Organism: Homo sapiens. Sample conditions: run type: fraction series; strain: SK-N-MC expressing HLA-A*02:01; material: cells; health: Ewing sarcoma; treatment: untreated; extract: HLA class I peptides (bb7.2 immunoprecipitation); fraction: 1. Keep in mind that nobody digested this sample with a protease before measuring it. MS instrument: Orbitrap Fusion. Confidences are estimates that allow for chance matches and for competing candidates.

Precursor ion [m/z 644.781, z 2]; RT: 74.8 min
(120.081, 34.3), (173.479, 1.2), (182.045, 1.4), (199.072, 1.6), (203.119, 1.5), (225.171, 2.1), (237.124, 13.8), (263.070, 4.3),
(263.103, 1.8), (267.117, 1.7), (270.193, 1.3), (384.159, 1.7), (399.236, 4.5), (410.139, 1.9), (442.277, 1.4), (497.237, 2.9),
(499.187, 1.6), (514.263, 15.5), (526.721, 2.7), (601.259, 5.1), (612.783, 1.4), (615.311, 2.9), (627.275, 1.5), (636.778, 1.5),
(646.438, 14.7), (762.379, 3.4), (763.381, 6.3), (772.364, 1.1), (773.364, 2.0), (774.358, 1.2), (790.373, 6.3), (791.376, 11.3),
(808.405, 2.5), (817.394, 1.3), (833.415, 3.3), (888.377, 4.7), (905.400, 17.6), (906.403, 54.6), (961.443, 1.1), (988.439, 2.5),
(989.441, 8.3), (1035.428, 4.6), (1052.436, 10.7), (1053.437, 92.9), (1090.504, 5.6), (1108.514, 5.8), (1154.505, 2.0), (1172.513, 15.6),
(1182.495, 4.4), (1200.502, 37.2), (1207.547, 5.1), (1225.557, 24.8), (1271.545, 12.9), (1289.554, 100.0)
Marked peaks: 237.124 (y2 +FA); 384.159 (y3 +M[Oxidation]); 499.187 (y4 +D); 270.193 (b2 +RL); 399.236 (b3 +E); 514.263 (b4 +D); 790.373 (b6 +EF); 905.400 (b7 +D); 1052.436 (b8 +M[Oxidation]); 526.721 (b8^2); 497.237 (b4-17); 772.364 (b6-18); 888.377 (b7-17); 988.439 (b8-64); 762.379 (a6); 612.783 (precursor-64^2); 410.139 (FDM[Oxidation] internal); 120.081 (Imm-F)
Sequence: RLEDEFDM[Oxidation]FA
Assignment confidence: 99%
Mods: oxidation on M8
Chemical formula: C56H81N13O20S
Intensity explained: 22%
Protein: Target of Myb1 membrane trafficking protein (TOM1, O60784)
Position in protein: 361-370
Taxon: Homo sapiens
Precursor neutral mass: 1287.547 Da